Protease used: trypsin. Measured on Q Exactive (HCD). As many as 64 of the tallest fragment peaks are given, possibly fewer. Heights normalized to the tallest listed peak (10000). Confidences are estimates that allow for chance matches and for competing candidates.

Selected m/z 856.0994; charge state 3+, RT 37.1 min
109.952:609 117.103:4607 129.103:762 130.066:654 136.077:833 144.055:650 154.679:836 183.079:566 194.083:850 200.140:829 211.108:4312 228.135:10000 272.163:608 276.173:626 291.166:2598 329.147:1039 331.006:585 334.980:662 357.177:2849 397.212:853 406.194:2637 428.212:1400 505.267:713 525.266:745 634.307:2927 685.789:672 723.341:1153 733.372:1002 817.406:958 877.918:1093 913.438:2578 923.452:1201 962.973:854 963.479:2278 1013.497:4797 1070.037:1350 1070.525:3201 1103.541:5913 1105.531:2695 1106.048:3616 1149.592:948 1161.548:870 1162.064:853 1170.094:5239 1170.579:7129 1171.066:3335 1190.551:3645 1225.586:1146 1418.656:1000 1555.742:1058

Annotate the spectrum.
y3 291.166
y4 406.194
y5 505.267
y6 634.307
y7 733.372
y10 1103.541
y11 1190.551
y14 1555.742
y16 2+ 877.918
y17 2+ 913.438
y18 2+ 962.973
y19 2+ 1013.497
y20 2+ 1070.037
y22 2+ 1170.094
b2 228.135
b3 357.177
b4 428.212
y1-H2O 129.103
y22-NH3 2+ 1161.548
y23-NH3 2+ 1225.586
b2-NH3 211.108
a2 200.140
internal-TVA 272.163
internal-QEA 329.147

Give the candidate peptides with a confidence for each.
#1 VQEALTVAAQHDLSPSWVEVDSGK [99%]